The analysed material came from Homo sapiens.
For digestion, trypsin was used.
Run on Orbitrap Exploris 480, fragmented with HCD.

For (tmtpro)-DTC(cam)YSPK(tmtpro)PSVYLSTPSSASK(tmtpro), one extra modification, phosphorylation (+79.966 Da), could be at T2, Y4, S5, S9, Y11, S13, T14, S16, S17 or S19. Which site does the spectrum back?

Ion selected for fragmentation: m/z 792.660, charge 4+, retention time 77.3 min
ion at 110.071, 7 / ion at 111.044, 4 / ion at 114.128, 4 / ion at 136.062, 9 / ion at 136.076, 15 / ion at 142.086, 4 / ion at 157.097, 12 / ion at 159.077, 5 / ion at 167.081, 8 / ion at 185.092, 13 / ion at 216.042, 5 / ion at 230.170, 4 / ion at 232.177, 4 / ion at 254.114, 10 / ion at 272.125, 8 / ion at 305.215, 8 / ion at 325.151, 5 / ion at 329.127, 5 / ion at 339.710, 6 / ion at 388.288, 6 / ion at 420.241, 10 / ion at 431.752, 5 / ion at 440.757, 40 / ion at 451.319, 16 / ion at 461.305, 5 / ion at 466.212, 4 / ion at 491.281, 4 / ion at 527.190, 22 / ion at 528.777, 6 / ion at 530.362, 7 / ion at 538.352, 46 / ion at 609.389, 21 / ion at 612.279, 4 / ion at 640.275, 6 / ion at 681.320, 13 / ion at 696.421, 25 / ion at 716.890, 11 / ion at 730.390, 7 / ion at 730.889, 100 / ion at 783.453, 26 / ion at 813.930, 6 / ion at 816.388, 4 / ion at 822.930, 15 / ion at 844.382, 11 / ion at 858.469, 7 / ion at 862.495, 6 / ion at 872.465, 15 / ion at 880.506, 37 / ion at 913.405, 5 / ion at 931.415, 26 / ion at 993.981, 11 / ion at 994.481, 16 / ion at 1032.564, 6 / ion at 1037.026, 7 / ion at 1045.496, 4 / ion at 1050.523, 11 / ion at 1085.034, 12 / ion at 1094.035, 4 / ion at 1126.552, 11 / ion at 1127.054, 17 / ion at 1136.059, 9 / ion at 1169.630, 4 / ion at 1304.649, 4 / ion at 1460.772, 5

The peptide is (tmtpro)-DTC(cam)YSPK(tmtpro)PSVY(ph)LSTPSSASK(tmtpro), with the modification on Y11. b9²⁺ at 822.930 and b10²⁺ at 872.465 will fit Y11 but will not fit S9. b11²⁺ at 993.981 and b12²⁺ at 1050.523: consistent with Y11, not with S13. Putting the modification on Y11 matches y7²⁺ at 491.281, b11²⁺ at 993.981 and b12²⁺ at 1050.523; putting it on T14 does not.

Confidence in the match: 0.99
Ion assignments: y1 +K(tmtpro) = 451.319; y2 +S = 538.352; y3 +A = 609.389; y4 +S = 696.421; y5 +S = 783.453; y6 +P = 880.506; y6²⁺ = 440.757; y7²⁺ +T = 491.281; b1 +(tmtpro)-D = 420.241; b3 +TC(cam) = 681.320; b4 +Y = 844.382; b5 +S = 931.415; b7 +PK(tmtpro) = 1460.772; b7²⁺ = 730.889; b9²⁺ +PS = 822.930; b10²⁺ +V = 872.465; b11²⁺ +Y(ph) = 993.981; b12²⁺ +L = 1050.523; b13²⁺ +S = 1094.035; y4-H2O²⁺ = 339.710; y6-H2O = 862.495; y6-H2O²⁺ = 431.752; b5-H2O = 913.405; b9-H2O²⁺ = 813.930; b13-H2O²⁺ = 1085.034; b14-NH3²⁺ = 1136.059; a4 = 816.388; internal-SP-CO = 157.097; internal-SA = 159.077; internal-SP-H2O = 167.081; internal-SP = 185.092; internal-PSS-H2O = 254.114; internal-PSS = 272.125; internal-PSVY(ph) = 527.190; internal-PK(tmtpro) = 530.362; internal-PSVY(ph)L = 640.275; Y immonium = 136.076; Y(ph) immonium = 216.042; cleaved tag = 305.215; b11²⁺ isotope = 994.481